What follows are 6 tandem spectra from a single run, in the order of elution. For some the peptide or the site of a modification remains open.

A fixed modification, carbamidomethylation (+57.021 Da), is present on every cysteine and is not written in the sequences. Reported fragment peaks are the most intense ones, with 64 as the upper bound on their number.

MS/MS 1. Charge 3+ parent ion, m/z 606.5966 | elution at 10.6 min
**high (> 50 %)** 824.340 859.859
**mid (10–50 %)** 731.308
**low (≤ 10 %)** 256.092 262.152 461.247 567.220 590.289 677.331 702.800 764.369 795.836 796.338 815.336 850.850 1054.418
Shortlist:
  VAGEGSSVSEESSEAQSR with a sodium ion in place of a proton (+21.982 Da) (unlocalised), probability 90%
Observed mass: 1816.768 Da
Marked peaks:
y2	262.152
y4	461.247
y5	590.289
y6	677.331
y13 2+	702.800
y14 2+	731.308
y7	764.369
y15 2+	795.836
y15 2+ isotope	796.338
y16-H2O 2+	815.336
y16 2+	824.340
y17-H2O 2+	850.850
y17 2+	859.859
b11	1054.418

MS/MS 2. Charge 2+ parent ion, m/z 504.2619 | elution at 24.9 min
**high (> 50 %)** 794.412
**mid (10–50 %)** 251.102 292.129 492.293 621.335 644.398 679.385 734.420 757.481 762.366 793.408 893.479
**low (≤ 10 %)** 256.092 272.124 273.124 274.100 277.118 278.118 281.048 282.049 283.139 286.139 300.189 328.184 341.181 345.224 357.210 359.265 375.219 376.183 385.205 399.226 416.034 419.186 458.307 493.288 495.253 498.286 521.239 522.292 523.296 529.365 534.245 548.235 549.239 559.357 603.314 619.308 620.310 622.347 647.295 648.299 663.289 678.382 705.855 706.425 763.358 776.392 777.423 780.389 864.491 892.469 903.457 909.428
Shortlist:
  N(+0.98)GTLEFLGR, probability 75%
  none of these, probability 25%
Observed mass: 1006.509 Da
Marked peaks:
b3-H2O	256.092
b3	274.100
y3	345.224
y4	492.293
precursor-H2O 2+	495.253
y5	621.335
y6	734.420

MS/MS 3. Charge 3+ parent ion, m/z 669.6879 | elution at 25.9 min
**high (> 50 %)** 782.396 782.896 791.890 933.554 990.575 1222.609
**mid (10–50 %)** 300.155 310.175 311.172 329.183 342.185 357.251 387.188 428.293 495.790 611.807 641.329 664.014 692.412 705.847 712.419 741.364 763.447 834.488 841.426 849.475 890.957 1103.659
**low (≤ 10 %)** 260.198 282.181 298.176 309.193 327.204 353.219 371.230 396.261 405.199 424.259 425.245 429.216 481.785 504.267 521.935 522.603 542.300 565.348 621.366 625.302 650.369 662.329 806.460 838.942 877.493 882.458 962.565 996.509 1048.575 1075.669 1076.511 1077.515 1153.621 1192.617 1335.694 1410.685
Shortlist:
  IQSLPMLPEDEQHQVLK as its M+2 isotope, probability 90%
Formula: C88H145N23O28S | Observed mass: 2006.042 Da (M+2 peak)
Marked peaks:
y2	260.198
internal SLP	298.176
b3-H2O	311.172
b3	329.183
internal LPM	342.185
b4-H2O	424.259
b4-NH3	425.245
internal SLPM	429.216
y10 2+	611.807
y13 2+	782.396
y13 2+ isotope	782.896
y14 2+	838.942
y15 2+	882.458
y8	996.509
y10	1222.609
y11	1335.694

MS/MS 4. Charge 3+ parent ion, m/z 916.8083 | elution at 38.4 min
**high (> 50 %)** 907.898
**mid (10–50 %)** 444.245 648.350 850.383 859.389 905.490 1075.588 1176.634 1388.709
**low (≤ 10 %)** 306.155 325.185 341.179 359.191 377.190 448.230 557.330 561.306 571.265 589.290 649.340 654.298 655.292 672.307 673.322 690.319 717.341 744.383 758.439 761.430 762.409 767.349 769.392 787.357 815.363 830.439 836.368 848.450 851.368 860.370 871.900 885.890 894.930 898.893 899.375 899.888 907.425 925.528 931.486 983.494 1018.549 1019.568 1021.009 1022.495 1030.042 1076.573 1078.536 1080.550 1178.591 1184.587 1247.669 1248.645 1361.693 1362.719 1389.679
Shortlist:
  ASTVTETPVQWSVNATGLGSLSIAAMR as its M+1 isotope, probability 90%
  ASTVTETPVQWSVN(+0.98)ATGLGSLSIAAMR, probability 10%
Formula: C118H195N33O40S | Observed mass: 2747.403 Da (M+1 peak)
Marked peaks, assuming the first:
y2	306.155
internal PVQ	325.185
b4-H2O	341.179
b4	359.191
y3	377.190
y9-H2O 2+	444.245
y4	448.230
y5	561.306
b6-H2O	571.265
b6	589.290
y6	648.350
b7-H2O	672.307
b7	690.319
y7	761.430
y8-H2O	830.439
y8	848.450
y9	905.490
y18 2+	931.486
y10	1018.549
y20-NH3 2+	1021.009
y11	1075.588
y12	1176.634
y13	1247.669
y14	1361.693

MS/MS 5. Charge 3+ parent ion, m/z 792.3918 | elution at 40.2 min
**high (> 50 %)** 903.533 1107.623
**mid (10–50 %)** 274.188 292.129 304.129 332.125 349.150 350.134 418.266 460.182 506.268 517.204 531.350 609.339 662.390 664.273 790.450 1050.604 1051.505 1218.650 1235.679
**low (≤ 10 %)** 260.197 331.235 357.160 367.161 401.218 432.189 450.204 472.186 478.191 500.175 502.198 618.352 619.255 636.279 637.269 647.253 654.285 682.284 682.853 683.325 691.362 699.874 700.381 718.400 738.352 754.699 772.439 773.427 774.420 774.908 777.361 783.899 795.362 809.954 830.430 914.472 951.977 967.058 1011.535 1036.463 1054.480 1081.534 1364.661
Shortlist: no peptide assigned
Observed mass: 2374.154 Da

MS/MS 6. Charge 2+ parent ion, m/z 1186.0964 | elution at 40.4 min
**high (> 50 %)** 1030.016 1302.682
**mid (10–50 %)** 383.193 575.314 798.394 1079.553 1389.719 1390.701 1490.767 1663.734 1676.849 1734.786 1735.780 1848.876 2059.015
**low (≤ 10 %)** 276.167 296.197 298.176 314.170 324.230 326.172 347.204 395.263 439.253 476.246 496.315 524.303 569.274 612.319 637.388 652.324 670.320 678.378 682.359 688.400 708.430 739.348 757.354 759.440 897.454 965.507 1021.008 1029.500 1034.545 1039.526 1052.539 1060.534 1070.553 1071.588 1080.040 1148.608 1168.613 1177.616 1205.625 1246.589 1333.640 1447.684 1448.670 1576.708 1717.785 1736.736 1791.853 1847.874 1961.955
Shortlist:
  VVDPIIASENSGEYVWGNFFK, probability 90%
Formula: C111H159N25O33 | Observed mass: 2370.178 Da
Marked peaks:
b3	314.170
internal PII	324.230
internal DPI	326.172
internal PIIA	395.263
internal DPII	439.253
a5	496.315
b5	524.303
y5	612.319
b6	637.388
b7	708.430
y6	798.394
y7	897.454
y18-NH3 2+	1021.008
y18 2+	1029.500
y8	1060.534
y10	1246.589
y11	1333.640
y12	1447.684
y13	1576.708
y14	1663.734
y15	1734.786
y15 isotope	1735.780
y16	1847.874

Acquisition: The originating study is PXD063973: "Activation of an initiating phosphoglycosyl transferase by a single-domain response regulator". The sample was prepared from Myxococcus xanthus DK 1622. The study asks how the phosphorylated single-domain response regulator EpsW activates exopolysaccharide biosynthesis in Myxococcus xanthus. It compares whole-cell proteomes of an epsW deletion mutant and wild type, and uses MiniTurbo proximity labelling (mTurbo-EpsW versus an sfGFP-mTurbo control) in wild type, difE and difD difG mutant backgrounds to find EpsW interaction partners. Experimental condition: strain: DK1622 background; material: cells. Enzyme: trypsin. The instrument was Orbitrap Exploris 480, and the fragmentation method was HCD.